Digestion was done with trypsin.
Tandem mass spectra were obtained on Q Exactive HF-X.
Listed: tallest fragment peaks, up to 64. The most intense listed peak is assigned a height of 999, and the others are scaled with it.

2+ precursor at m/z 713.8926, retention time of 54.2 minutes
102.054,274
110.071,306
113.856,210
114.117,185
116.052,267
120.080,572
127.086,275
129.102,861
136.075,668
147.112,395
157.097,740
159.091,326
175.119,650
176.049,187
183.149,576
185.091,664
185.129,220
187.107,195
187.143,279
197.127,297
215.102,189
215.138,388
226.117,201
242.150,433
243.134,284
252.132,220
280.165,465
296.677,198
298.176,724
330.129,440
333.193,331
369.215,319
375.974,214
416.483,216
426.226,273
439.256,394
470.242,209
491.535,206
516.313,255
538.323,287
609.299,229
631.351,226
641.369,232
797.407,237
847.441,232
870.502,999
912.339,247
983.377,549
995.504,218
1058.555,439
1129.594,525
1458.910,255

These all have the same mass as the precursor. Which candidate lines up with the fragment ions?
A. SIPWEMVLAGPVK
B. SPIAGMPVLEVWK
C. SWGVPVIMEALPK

Selected: B, SPIAGMPVLEVWK.

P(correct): 99%
Assigned peaks: {"102.05": "Imm-E", "129.10": "y_1-H2O", "147.11": "y_1", "157.10": "a_2", "159.09": "Imm-W", "185.09": "b_2", "242.15": "int(IAG)", "280.17": "b_3-H2O", "298.18": "b_3", "333.19": "y_2", "369.22": "b_4", "426.23": "b_5", "439.26": "int(PVLE)", "470.24": "int(PIAGM)", "538.32": "int(PVLEV)", "870.50": "y_7", "995.50": "b_10", "1058.56": "y_9", "1129.59": "y_10"}